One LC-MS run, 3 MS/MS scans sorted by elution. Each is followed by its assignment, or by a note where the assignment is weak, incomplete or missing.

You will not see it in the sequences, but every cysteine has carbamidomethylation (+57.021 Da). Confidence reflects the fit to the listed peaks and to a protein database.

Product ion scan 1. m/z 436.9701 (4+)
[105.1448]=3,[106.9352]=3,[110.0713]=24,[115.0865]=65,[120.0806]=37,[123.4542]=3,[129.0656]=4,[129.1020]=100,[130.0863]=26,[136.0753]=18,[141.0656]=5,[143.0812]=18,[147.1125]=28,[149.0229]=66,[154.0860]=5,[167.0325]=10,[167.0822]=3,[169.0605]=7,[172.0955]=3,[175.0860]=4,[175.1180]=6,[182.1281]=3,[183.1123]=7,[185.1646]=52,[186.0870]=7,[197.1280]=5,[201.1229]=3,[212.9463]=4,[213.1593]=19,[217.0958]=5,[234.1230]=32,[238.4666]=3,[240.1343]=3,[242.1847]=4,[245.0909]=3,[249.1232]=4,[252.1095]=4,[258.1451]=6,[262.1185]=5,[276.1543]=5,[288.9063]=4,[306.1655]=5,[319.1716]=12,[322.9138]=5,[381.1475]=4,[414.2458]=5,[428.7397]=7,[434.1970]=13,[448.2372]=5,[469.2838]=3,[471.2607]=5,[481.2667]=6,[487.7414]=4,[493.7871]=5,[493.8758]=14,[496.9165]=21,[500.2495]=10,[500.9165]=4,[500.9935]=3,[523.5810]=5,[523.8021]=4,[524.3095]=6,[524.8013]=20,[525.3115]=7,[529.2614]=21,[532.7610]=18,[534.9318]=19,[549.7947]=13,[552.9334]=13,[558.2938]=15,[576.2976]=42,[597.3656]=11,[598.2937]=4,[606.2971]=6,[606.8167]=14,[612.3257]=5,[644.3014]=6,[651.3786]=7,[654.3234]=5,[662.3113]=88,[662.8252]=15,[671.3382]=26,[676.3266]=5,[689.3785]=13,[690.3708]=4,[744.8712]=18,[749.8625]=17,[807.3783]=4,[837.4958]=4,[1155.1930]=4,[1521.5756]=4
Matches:
1) AANFENHSGKLGATAEK, 99%
Monoisotopic mass: 1743.8540 Da; Mass error: -1.6 ppm; From protein: Vinculin (VCL, P18206); Measured neutral mass: 1743.851 Da
Marked peaks: 110.0713 is imm. H, 115.0865 is a2, 120.0806 is imm. F, 129.1020 is y1-H2O, 130.0863 is y1-NH3, 143.0812 is b2, 147.1125 is y1, 258.1451 is y2-H2O, 276.1543 is y2, 381.1475 is internal-ENH, 448.2372 is y4, 481.2667 is y10²⁺, 496.9165 is y14³⁺, 534.9318 is y15³⁺, 549.7947 is y11²⁺, 576.2976 is y6, 606.8167 is y12²⁺, 662.8252 is y13-NH3²⁺, 671.3382 is y13²⁺, 689.3785 is y7, 744.8712 is y14²⁺

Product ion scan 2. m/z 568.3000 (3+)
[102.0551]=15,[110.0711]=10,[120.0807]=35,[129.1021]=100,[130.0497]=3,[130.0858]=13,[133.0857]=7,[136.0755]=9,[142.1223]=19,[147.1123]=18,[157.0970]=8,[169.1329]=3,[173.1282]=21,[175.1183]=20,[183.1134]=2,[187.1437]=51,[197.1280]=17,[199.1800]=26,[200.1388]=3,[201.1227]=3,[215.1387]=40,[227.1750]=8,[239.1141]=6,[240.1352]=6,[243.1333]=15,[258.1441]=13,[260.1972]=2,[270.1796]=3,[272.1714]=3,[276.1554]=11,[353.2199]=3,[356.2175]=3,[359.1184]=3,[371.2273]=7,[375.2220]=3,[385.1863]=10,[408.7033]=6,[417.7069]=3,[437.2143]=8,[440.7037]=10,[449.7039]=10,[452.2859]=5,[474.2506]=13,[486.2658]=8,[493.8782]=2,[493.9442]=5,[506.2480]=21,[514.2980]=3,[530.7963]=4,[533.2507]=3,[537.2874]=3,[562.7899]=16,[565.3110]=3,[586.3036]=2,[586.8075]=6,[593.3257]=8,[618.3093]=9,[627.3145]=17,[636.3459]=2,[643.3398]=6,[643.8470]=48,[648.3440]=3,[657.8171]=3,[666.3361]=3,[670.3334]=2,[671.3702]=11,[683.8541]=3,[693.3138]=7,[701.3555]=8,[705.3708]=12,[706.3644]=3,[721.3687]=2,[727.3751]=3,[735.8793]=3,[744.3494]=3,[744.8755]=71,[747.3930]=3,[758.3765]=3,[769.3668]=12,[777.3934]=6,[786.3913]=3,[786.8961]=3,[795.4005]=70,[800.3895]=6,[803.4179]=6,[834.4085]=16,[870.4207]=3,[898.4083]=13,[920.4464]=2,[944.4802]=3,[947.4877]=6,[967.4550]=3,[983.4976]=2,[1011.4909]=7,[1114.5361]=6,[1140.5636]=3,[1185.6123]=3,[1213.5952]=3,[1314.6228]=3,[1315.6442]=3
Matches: no confident match
Measured neutral mass: 1701.878 Da

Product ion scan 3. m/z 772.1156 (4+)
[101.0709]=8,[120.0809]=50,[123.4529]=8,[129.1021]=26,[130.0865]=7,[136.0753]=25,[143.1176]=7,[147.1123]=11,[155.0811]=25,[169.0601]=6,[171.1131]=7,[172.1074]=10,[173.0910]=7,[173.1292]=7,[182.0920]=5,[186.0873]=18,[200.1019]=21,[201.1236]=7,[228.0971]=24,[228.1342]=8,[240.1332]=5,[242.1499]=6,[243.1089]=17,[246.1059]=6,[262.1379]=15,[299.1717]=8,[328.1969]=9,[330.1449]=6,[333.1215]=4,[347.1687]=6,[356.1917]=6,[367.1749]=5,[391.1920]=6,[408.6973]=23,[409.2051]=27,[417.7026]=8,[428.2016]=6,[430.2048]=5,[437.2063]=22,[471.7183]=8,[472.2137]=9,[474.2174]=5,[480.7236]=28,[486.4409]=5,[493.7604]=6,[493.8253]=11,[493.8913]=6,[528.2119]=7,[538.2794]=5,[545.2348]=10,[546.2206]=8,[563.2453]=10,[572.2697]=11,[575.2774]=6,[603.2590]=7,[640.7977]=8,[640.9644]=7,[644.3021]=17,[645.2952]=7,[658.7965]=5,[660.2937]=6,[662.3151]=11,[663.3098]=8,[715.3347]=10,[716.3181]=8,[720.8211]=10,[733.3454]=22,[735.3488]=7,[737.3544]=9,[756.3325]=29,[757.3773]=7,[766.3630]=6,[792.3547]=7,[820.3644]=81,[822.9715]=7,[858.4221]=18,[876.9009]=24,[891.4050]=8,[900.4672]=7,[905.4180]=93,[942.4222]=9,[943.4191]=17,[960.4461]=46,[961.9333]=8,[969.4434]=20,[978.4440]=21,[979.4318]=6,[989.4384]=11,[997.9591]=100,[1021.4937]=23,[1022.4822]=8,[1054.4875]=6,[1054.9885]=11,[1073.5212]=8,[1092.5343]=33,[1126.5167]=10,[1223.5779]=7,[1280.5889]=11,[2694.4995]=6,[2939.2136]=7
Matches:
1) QAFTDVATGSLGQGLGAACGMAYTGKYFDK, 99%
Monoisotopic mass: 3084.4321 Da; Mass error: +0.4 ppm; From protein: Transketolase (TKT, P29401); Measured neutral mass: 3084.433 Da
Marked peaks: 101.0709 is a1, 120.0809 is imm. F, 129.1021 is y1-H2O, 130.0865 is y1-NH3, 136.0753 is imm. Y, 143.1176 is internal-VA-CO, 147.1123 is y1, 155.0811 is internal-AT-H2O, 171.1131 is internal-VA, 172.1074 is a2, 173.0910 is internal-AT, 173.1292 is internal-SL-CO, 182.0920 is b2-H2O, 186.0873 is internal-GQ, 200.1019 is b2, 201.1236 is internal-SL, 228.0971 is internal-TGS-H2O, 228.1342 is internal-GLG, 242.1499 is internal-LGA, 243.1089 is internal-GQG, 246.1059 is internal-TGS, 262.1379 is y2, 299.1717 is internal-LGQ, 330.1449 is b3-NH3, 347.1687 is b3, 356.1917 is internal-LGQG, 391.1920 is y3-H2O, 409.2051 is y3, 430.2048 is b4-H2O, 545.2348 is b5-H2O, 546.2206 is b5-NH3, 563.2453 is b5, 572.2697 is y4, 640.7977 is y11²⁺, 644.3021 is b6-H2O, 645.2952 is b6-NH3, 662.3151 is b6, 715.3347 is b7-H2O, 716.3181 is b7-NH3, 720.8211 is y12²⁺, 733.3454 is b7, 756.3325 is y13²⁺, 757.3773 is y6, 820.3644 is y15²⁺, 858.4221 is y7, 876.9009 is y16²⁺, 891.4050 is b9, 905.4180 is y17²⁺, 960.4461 is b10-H2O, 969.4434 is y18²⁺, 978.4440 is b10, 989.4384 is y19-NH3²⁺, 997.9591 is y19²⁺, 1021.4937 is y8, 1054.4875 is y20²⁺, 1054.9885 is y20²⁺+i, 1073.5212 is b11-H2O, 1092.5343 is y9, 1126.5167 is y22²⁺, 1223.5779 is y10, 1280.5889 is y11

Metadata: Species: Homo sapiens. Sample conditions: clinical group: acute myeloid leukemia; method: Q Exactive LC-MS/MS. The sample was digested using trypsin. Acquired with HCD fragmentation.